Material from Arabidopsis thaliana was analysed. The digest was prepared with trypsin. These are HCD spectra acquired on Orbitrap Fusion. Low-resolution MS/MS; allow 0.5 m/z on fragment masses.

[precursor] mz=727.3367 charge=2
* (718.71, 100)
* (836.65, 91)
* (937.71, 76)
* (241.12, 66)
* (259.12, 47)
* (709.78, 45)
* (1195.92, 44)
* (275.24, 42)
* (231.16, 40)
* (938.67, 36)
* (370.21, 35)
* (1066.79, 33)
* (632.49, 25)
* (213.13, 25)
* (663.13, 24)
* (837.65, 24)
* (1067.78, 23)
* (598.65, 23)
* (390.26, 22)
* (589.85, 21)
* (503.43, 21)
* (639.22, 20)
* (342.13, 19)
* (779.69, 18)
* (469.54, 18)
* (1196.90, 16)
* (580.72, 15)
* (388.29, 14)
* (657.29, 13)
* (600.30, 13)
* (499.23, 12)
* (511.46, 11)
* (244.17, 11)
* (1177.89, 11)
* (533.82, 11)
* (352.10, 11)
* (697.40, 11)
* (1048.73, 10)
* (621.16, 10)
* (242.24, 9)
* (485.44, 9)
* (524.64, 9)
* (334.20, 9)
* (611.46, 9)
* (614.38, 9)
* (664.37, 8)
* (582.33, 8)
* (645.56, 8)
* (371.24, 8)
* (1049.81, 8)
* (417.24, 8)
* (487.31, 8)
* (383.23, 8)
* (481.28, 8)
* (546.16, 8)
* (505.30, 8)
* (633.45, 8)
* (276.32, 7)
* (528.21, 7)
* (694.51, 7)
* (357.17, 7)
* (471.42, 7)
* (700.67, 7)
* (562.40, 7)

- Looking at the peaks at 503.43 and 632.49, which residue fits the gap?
  The interval measures 129.06 and matches glutamate (E), residue mass 129.04.

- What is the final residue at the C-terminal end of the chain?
  K, lysine.

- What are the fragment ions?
  275.24 = y2 +KK, 390.26 = y3 +D, 503.43 = y4 +L, 632.49 = y5 +E, 779.69 = y6 +F, 836.65 = y7 +G, 937.71 = y8 +T, 469.54 = y8^2+, 1066.79 = y9 +E, 1195.92 = y10 +E, 598.65 = y10^2+, 663.13 = y11^2+ +E, 259.12 = b2 +EE, 388.29 = b3 +E, 485.44 = y4-H2O, 1048.73 = y9-H2O, 241.12 = b2-H2O, 370.21 = b3-H2O, 499.23 = b4-H2O, 600.30 = b5-H2O, 657.29 = b6-H2O, 231.16 = a2, 718.71 = p-H2O^2+, 371.24 = b3-H2O 13C, 633.45 = y5 13C, 837.65 = y7 13C, 938.67 = y8 13C, 1067.78 = y9 13C, 1196.90 = y10 13C

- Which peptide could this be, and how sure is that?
  EEEETGFELDKK
Match confidence: confident